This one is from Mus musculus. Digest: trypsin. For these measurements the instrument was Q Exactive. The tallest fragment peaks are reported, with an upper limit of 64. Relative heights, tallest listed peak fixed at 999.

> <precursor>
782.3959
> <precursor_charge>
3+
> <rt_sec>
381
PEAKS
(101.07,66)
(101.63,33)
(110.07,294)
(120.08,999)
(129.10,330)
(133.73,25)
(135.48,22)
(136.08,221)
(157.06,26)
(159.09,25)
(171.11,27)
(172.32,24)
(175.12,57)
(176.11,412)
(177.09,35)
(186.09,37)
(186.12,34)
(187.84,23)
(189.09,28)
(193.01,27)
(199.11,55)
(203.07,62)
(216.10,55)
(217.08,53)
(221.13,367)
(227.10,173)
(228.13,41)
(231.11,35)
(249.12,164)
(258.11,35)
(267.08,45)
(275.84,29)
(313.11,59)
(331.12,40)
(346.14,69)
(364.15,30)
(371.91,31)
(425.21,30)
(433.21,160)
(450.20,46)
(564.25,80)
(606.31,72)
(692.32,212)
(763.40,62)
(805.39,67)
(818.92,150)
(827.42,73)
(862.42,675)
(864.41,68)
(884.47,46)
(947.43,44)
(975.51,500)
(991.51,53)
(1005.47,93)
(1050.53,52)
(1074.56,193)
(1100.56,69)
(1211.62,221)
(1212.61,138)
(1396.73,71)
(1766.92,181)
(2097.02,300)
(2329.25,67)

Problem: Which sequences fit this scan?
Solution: FTDSQLQEGKHVIGLQMGSNR [99%]

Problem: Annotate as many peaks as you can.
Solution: 120.08 [F immonium] | 862.42 [y8] | 975.51 [y9] | 221.13 [a2] | 2097.02 [y19] | 110.07 [H immonium] | 1211.62 [y11] | 692.32 [b6] | 1074.56 [y10] | 1766.92 [y16] | 249.12 [b2] | 433.21 [y4] | 818.92 [b15-NH3++] | 564.25 [y5] | 827.42 [b15++] | 606.31 [y11++] | 1396.73 [y13] | 346.14 [b3-H2O] | 805.39 [y7] | 101.07 [Q immonium] | 203.07 [internal DS] | 763.40 [y14++] | 313.11 [internal DSQ-H2O] | 175.12 [y1] | 216.10 [internal SQ] | 217.08 [internal TD] | 991.51 [y18++] | 331.12 [internal DSQ] | 258.11 [internal QE] | 231.11 [b2-H2O] | 186.12 [internal GK] | 364.15 [b3] | 189.09 [internal TD-CO] | 171.11 [internal IG]

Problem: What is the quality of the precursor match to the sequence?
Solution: Theory gives m/z 782.3937; the error is then +2.8 ppm.

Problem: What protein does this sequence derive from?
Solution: Transgelin (Tagln, P37804), residues 163 to 183.